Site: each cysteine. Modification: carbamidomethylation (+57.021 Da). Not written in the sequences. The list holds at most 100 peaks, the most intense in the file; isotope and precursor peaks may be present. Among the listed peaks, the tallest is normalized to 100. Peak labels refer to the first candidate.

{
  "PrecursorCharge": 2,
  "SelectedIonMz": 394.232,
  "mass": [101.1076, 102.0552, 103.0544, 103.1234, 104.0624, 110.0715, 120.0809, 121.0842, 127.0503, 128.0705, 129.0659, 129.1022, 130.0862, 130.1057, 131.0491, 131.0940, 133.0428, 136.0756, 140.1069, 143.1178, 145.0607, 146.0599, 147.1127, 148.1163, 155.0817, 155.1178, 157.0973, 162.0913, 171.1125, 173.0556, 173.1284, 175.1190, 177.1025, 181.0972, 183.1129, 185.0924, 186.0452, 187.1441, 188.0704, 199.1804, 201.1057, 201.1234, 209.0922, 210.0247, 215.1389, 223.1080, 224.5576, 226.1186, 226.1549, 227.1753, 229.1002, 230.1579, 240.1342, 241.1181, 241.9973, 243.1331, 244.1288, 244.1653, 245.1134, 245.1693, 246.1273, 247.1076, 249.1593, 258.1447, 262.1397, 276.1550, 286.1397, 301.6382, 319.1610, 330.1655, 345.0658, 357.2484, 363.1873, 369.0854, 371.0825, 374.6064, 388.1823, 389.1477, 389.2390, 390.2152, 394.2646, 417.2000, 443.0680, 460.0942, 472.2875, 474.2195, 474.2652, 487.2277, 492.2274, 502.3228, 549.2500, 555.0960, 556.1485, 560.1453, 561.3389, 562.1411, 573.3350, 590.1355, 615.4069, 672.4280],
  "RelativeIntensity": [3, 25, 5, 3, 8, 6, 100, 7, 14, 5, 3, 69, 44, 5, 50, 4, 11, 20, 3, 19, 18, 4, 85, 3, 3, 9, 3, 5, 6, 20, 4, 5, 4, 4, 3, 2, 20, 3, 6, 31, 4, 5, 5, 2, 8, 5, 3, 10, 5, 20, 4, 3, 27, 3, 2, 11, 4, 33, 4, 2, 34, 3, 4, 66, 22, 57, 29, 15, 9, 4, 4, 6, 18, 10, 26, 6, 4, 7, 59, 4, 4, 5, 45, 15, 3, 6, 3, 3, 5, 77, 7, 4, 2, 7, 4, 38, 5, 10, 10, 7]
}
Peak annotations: 101.11 -> K immonium | 102.06 -> E immonium | 129.10 -> y1-18 | 130.09 -> y1-17 | 130.11 -> y1-18 13C | 145.06 -> a2 | 147.11 -> y1 | 148.12 -> y1 13C | 173.06 -> b2 | 258.14 -> a3 | 276.16 -> y2 | 286.14 -> b3 | 389.24 -> y3 | 502.32 -> y4 | 615.41 -> y5 | 672.43 -> y6
Interpretation: DGLIIEK (confidence 99%)
Molecular formula: C35H62N8O12
Bonds covered: 6 of 6
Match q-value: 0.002
Precursor neutral mass: 786.449 Da

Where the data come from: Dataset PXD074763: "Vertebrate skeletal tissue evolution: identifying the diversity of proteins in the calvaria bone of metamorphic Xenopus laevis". The biological source of the sample is Xenopus laevis. Recorded for this sample: material: calvaria bone (frontoparietal); time: stage NF60 (metamorphic tadpole). Digestion: trypsin. MS used: Q Exactive HF-X. These are deconvoluted peaks, so an ion of higher charge, the precursor included, can appear at its 1+ m/z.